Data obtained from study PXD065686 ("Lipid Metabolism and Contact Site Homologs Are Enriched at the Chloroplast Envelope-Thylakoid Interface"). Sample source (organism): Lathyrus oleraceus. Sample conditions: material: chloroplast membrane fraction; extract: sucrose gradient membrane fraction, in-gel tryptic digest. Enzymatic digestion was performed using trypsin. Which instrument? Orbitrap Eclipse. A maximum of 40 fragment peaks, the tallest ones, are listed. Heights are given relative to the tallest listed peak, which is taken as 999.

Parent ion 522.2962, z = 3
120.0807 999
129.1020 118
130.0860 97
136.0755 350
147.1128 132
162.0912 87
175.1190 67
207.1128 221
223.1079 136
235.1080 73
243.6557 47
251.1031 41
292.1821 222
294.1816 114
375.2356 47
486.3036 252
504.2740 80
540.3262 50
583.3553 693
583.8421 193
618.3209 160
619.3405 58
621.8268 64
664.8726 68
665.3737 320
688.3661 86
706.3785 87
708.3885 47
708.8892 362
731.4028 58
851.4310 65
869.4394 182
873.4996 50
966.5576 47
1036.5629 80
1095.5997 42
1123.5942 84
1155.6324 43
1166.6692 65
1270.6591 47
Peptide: KFETLSYLPPLTR (confidence 99%)
Modifications: none
Intensity explained: 54%
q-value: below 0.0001
Order not shown by the fragments: K1-L5, P10-T12
Fragment matches: {"Imm-F": 120.08, "Imm-Y": 136.08, "y1": 175.12, "internal-SY-CO": 223.11, "y4 2+": 243.66, "internal-SY": 251.10, "y5 2+": 292.18, "y4": 486.30, "y5": 583.36, "b5": 619.34, "b6-H2O": 688.37, "b6": 706.38, "b7-H2O": 851.43, "b7": 869.44}